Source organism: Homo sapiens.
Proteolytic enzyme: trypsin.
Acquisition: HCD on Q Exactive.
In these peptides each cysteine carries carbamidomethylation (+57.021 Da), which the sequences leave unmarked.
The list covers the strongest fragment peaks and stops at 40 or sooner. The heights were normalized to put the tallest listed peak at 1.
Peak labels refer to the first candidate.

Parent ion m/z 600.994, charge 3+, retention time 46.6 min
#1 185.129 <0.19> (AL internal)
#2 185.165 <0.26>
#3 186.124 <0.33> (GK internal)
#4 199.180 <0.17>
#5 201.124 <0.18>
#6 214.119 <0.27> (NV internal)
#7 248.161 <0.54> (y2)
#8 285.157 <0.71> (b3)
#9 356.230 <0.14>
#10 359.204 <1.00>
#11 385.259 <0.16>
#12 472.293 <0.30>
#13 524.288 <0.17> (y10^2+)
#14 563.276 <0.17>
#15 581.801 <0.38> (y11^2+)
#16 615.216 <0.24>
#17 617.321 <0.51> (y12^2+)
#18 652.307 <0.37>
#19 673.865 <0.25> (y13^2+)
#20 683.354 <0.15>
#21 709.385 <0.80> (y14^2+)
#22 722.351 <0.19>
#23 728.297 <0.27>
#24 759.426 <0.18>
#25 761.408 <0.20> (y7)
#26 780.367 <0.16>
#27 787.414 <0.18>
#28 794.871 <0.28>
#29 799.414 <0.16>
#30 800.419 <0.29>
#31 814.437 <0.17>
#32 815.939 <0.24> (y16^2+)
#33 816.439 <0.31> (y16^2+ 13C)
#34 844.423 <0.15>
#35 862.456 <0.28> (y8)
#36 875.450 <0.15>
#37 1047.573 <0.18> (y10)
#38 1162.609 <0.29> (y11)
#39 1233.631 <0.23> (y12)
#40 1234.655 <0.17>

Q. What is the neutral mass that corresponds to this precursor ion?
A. It is 1799.960 Da, since (m/z − 1.00728) × 3 gives that value.

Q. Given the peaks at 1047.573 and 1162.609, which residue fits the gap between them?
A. The gap comes to 115.036. The residue that fits is asparagine (N) with deamidation, residue mass 115.027.

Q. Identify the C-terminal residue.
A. Lysine, i.e. K.

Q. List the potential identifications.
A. GINVALAN[Deamidated]GKTGEVLDTK
Estimated confidence: confident, 99%
Other possibilities: n/a

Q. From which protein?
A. Protein FAM3C (FAM3C, Q92520), residues 103 to 120.